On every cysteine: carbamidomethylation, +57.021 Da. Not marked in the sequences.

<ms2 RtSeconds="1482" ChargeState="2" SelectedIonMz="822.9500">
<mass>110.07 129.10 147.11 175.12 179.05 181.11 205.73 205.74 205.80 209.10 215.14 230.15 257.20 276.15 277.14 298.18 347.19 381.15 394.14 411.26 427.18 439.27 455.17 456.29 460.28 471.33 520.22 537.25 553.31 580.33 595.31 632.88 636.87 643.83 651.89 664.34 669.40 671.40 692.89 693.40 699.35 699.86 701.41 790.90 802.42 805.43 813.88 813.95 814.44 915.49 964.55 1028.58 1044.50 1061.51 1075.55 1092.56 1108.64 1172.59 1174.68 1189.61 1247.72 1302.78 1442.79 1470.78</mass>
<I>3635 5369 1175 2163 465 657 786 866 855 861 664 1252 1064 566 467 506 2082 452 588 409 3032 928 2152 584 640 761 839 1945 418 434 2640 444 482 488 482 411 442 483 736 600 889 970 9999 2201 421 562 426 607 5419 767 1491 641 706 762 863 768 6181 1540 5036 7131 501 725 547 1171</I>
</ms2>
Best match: NEHRPASALVNPLAR
Estimated confidence: 0.99
Modifications: none
Formula: C70H117N25O21
Precursor error: -0.1 ppm
From protein: Protein transport protein Sec16A (SEC16A, O15027)
Protein positions: 325-339
Observed mass: 1643.885 Da
Matched peaks:
ion	m/z
immonium H	110.07
y1	175.12
b3	381.15
y4-NH3	439.27
y4	456.29
b4-NH3	520.22
b4	537.25
y5-NH3	553.31
b11++	595.31
y12++	632.88
b12++	643.83
y13-NH3++	692.89
y13++	701.41
prec-H2O++	813.95
prec-NH3++	814.44
y11	1108.64
b11-NH3	1172.59
b11	1189.61
y12-NH3	1247.72
a14	1442.79
b14	1470.78

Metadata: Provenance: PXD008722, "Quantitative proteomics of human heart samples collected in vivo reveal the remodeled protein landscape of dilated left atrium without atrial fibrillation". The biological material was derived from Homo sapiens. Sample details: material: right atrium biopsy; clinical group: mitral valve regurgitation; fraction: 10. The proteins underwent trypsin digestion. For these measurements the instrument was Q Exactive and fragmentation was done by HCD.